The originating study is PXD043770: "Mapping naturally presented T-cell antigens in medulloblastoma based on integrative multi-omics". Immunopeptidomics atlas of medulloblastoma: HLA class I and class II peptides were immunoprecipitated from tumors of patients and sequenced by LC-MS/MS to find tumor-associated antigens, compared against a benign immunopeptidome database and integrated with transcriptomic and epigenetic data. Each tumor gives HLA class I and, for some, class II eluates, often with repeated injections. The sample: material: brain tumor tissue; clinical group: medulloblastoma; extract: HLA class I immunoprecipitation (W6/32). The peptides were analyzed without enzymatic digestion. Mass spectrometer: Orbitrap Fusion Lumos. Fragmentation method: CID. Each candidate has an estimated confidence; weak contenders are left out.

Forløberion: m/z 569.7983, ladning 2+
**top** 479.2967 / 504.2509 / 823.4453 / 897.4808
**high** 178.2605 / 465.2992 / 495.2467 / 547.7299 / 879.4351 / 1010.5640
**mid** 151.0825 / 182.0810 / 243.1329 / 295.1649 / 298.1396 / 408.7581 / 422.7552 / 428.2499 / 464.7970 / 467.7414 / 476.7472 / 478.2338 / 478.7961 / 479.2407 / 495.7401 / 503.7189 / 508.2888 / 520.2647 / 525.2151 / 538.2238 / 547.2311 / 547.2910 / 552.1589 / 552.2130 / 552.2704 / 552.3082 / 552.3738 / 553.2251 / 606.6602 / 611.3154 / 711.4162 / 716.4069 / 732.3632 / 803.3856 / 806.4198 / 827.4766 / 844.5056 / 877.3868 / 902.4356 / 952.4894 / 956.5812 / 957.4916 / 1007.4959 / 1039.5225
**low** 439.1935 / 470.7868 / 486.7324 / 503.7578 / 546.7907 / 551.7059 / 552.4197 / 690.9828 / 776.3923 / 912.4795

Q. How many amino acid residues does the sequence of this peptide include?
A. The peptide has 9 residues.

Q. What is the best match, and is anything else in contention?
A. VSEPRYFQL, probability 99%

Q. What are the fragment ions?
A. y2-NH3+ (243.1329); b3-H2O+ (298.1396); y7-H2O++ (467.7414); y7++ (476.7472); b8-H2O++ (495.2467); b8-NH3++ (495.7401); b8++ (504.2509); y8++ (520.2647); b6+ (732.3632); y6-NH3+ (806.4198); y6+ (823.4453); b7+ (879.4351); y7+ (952.4894); b8+ (1007.4959); y8+ (1039.5225)
Probable second peptide in the scan: KIADRFLLY (2+), giving y1+ (182.0810); y2+ (295.1649); b4+ (428.2499); y5+ (711.4162); b7+ (844.5056); y7+ (897.4808); y8+ (1010.5640)